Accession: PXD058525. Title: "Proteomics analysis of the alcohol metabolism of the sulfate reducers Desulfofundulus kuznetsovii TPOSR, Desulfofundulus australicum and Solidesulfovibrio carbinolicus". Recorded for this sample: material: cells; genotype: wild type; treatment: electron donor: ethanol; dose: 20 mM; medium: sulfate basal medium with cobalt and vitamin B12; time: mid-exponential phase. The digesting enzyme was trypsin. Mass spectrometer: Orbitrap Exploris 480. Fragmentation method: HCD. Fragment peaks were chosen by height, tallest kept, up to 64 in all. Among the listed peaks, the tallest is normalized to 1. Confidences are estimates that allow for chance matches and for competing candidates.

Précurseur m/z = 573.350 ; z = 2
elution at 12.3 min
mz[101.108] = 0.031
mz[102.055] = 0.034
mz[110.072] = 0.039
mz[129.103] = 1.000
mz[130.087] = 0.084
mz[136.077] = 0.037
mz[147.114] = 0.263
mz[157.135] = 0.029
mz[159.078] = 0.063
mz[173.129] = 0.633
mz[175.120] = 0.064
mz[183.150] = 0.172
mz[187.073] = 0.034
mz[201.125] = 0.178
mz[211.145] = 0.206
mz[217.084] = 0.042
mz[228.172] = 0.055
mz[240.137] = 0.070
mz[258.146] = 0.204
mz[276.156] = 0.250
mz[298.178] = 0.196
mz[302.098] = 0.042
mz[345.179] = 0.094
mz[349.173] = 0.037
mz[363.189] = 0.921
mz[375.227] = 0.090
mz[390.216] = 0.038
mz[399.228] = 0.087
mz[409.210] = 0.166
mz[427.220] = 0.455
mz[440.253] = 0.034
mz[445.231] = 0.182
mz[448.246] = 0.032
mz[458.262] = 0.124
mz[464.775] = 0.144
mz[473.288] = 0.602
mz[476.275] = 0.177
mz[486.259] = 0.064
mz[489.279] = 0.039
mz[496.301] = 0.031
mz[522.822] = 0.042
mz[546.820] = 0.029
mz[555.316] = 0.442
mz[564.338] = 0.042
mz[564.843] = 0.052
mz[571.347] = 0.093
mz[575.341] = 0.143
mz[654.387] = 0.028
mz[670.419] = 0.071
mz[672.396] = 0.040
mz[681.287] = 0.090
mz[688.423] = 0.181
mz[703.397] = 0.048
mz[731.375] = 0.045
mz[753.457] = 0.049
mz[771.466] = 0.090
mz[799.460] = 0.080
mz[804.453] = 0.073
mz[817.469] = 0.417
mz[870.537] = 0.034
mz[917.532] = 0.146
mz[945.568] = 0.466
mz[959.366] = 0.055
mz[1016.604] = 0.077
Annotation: 101.108 imm K; 102.055 imm E; 129.103 y1-H2O; 130.087 y1-NH3; 147.114 y1; 173.129 a2; 201.125 b2; 228.172 int. VK; 258.146 y2-H2O; 276.156 y2; 375.227 y3; 440.253 b4-H2O; 458.262 b4; 464.775 y8-NH3^2; 473.288 y8^2; 522.822 y9^2; 564.338 precursor-H2O^2; 564.843 precursor-H2O^2 iso1; 571.347 b5; 575.341 y5; 654.387 b6-H2O; 670.419 y6-H2O; 672.396 b6; 688.423 y6; 753.457 b7-H2O; 771.466 b7; 799.460 y7-H2O; 817.469 y7; 870.537 b8; 945.568 y8
First choice: TVKELTVVEK
Reliability: 0.90
PTMs: none | Chemical formula: C51H92N12O17 | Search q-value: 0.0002 | Residues whose order the peaks leave open: none